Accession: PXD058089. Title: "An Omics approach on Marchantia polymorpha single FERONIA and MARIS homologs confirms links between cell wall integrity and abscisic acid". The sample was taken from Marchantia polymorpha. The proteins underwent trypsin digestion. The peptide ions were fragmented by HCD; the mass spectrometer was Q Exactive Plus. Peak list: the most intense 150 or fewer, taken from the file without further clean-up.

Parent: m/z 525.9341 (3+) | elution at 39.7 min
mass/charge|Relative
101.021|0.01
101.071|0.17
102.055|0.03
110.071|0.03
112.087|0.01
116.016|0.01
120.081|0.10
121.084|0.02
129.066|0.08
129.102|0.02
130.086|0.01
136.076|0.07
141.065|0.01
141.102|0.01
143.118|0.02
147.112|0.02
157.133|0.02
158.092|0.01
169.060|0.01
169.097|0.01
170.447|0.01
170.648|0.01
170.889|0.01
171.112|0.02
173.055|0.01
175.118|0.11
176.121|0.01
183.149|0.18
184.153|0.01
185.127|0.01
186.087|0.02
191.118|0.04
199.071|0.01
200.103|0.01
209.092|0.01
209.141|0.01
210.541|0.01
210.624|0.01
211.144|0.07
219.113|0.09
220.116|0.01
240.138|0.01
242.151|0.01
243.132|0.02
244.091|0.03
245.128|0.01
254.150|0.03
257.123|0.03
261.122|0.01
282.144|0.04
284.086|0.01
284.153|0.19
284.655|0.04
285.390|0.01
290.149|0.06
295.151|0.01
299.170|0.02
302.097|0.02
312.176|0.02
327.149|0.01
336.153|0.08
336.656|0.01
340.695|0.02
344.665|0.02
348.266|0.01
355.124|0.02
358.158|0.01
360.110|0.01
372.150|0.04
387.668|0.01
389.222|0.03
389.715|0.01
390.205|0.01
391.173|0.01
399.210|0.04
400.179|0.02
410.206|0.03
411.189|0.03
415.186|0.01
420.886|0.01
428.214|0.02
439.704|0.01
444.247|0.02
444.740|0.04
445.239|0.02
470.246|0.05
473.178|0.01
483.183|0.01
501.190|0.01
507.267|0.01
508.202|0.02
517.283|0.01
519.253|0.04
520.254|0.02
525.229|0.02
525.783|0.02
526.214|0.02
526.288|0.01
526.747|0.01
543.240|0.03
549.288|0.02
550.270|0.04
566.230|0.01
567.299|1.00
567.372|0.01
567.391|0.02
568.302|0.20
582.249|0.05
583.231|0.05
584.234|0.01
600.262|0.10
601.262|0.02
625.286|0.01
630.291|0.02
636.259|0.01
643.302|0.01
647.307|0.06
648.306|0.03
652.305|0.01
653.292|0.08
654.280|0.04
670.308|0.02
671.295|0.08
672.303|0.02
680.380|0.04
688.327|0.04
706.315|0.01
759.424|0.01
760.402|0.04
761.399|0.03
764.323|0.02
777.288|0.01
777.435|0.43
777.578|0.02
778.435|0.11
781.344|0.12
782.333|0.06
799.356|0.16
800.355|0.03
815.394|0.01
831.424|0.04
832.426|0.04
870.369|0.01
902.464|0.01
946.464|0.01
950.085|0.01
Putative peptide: QGLEDGAQPLPASHR
Assignment confidence: firm
Also possible: n/a
PTMs: none
Calculated mass: 1574.7801 Da
Precursor mass error: +0.2 ppm
Explained intensity: 73%
Backbone bonds with an ion: 13 of 14
Source protein: Glutamyl-tRNA reductase (AXG93_2145s1320, A0A176VZK7)
Location: 69-83
Residues the ladder does not order: Q1-G2
Annotated peaks:
101.071  a1+
102.055  immonium E
110.071  immonium H
112.087  immonium R-NH3
129.066  int. GA
141.102  int. PA-CO
143.118  int. GL-CO
158.092  a2+
169.060  b2-NH3+
169.097  int. PA
171.112  int. GL
173.055  int. DG
175.118  y1+
176.121  y1+ 13C
183.149  int. PL-CO
184.153  int. PL-CO 13C
186.087  b2+
200.103  int. AQ
211.144  int. PL
243.132  int. LE
244.091  int. DGA
257.123  int. GAQ
282.144  b3-NH3+
284.086  int. EDG-H2O
284.153  y5++
284.655  y5++ 13C
295.151  y2-NH3+
299.170  b3+
302.097  int. EDG
312.176  y2+
340.695  y6++
358.158  int. LED
372.150  int. DGAQ
389.222  y7++
399.210  y3+
410.206  b4-H2O+
411.189  b4-NH3+
428.214  b4+
444.247  y8-H2O++
444.740  y8-NH3++
445.239  y8-NH3++ 13C
470.246  y4+
517.283  y10++
543.240  b5+
549.288  y5-H2O+
550.270  y5-NH3+
567.299  y5+
568.302  y5+ 13C
582.249  b6-H2O+
583.231  b6-NH3+
584.234  b6-NH3+ 13C
600.262  b6+
601.262  b6+ 13C
643.302  a7+
653.292  b7-H2O+
671.295  b7+
672.303  b7+ 13C
680.380  y6+
759.424  y7-H2O+
760.402  y7-NH3+
761.399  y7-NH3+ 13C
777.435  y7+
778.435  y7+ 13C
781.344  b8-H2O+
782.333  b8-NH3+
799.356  b8+
800.355  b8+ 13C